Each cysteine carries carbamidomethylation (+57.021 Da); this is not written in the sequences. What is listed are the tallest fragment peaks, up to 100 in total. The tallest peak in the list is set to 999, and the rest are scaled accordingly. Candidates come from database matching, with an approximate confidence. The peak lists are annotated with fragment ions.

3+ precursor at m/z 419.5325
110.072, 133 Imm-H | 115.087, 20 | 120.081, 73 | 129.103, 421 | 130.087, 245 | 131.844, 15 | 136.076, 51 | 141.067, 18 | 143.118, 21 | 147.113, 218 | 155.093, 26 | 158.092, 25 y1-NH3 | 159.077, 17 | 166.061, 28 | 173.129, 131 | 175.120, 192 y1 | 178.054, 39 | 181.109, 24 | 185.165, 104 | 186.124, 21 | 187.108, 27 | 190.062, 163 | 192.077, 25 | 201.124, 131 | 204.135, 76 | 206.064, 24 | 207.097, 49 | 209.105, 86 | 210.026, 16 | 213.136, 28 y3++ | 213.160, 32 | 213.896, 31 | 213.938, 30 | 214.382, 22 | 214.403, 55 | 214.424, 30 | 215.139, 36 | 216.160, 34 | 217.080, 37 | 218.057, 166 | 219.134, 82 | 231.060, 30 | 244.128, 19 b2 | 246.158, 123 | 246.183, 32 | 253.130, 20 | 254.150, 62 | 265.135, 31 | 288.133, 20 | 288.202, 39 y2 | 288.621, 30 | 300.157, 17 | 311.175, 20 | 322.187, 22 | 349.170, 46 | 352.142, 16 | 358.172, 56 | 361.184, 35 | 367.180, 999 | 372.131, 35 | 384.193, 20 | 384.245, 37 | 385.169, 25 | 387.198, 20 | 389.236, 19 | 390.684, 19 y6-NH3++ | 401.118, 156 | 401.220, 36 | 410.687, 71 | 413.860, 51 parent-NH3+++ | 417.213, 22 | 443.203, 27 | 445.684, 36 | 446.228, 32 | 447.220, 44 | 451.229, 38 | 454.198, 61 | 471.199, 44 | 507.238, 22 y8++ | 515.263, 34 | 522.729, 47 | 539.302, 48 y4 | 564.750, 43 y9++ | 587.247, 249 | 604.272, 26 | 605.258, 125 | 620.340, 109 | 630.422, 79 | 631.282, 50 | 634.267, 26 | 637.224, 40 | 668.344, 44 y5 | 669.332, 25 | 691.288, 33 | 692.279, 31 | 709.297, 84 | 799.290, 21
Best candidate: KDDTEENHLR
ID confidence: probable
Also possible: none found
PTMs: none | Molecular formula: C50H81N17O21 | Mass error: -2.9 ppm | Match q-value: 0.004

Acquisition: Sample source (organism): Danio rerio. Conditions of this sample: material: gastrointestinal tract. The proteins had been digested by trypsin. For these measurements the instrument was Q Exactive HF and fragmentation was done by HCD.